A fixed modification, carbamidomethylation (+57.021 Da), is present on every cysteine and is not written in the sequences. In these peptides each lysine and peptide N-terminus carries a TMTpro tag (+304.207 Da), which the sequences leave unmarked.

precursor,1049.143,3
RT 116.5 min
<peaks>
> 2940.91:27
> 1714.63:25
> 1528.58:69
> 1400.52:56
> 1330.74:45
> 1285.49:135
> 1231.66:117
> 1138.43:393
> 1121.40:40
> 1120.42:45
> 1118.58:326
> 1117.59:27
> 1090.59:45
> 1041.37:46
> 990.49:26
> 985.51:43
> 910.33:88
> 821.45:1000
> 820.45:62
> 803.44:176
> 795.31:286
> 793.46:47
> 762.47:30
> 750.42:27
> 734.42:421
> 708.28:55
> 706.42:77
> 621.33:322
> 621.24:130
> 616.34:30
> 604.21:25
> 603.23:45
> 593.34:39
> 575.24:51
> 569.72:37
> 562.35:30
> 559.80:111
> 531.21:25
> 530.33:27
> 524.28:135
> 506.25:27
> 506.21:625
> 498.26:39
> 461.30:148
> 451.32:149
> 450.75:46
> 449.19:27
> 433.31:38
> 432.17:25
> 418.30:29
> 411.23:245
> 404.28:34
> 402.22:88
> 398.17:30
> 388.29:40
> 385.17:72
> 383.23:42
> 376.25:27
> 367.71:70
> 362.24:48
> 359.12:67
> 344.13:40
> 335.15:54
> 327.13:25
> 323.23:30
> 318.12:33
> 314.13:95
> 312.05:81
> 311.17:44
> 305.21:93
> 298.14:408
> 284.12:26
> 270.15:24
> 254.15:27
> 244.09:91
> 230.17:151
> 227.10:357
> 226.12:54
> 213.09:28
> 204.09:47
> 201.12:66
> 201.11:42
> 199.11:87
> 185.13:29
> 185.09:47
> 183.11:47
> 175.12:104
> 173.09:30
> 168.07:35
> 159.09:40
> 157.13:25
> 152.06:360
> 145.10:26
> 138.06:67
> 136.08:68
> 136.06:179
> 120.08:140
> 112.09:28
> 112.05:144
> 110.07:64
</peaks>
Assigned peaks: 175.12 is y1, 335.15 is y2, 449.19 is y3, 506.21 is y4, 621.24 is y5, 708.28 is y6, 795.31 is y7, 910.33 is y8, 1041.37 is y9, 1138.43 is y10, 569.72 is y10²⁺, 1285.49 is y11, 1400.52 is y12, 1528.58 is y14, 1714.63 is y16, 362.24 is b1, 461.30 is b2, 621.33 is b3, 734.42 is b4, 821.45 is b5, 1118.58 is b8, 1231.66 is b9, 1330.74 is b10, 318.12 is y2-NH3, 432.17 is y3-NH3, 604.21 is y5-NH3, 1120.42 is y10-H2O, 1121.40 is y10-NH3, 803.44 is b5-H2O, 433.31 is a2, 593.34 is a3, 706.42 is a4, 793.46 is a5, 1090.59 is a8, 145.10 is internal-TA-CO, 157.13 is internal-AI-CO, 173.09 is internal-TA, 183.11 is internal-IS-H2O, 185.09 is internal-SP, 185.13 is internal-AI, 199.11 is internal-PE-CO, 201.12 is internal-IS, 227.10 is internal-PE, 244.09 is internal-ADG, 298.14 is internal-PEA, 314.13 is internal-SPE, 344.13 is internal-PMD, 359.12 is internal-DGAD, 385.17 is internal-SPEA, 112.09 is immonium R-NH3, 120.08 is immonium F, 305.21 is intact tag
Suggested sequence: GVCISPEAIVTADGADFPMDSSN[Deamidated]GNCR (prob. 99%)
Modifications: deamidation on N23 | Chemical formula: C123[13C]7H206N34[15N]2O48S3 | Intensity explained: 69% | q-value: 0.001 | From protein: Secreted frizzled-related protein 3 (FRZB, Q92765) | Taxon: Homo sapiens | Observed mass: 3144.407 Da | Residues whose order the peaks leave open: P6-A8, A12-D13, G14-A15

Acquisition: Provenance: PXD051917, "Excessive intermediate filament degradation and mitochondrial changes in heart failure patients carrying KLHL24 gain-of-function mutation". The analysed material came from Homo sapiens. Digest: trypsin. Spectra from Orbitrap Exploris 480, fragmentation method HCD.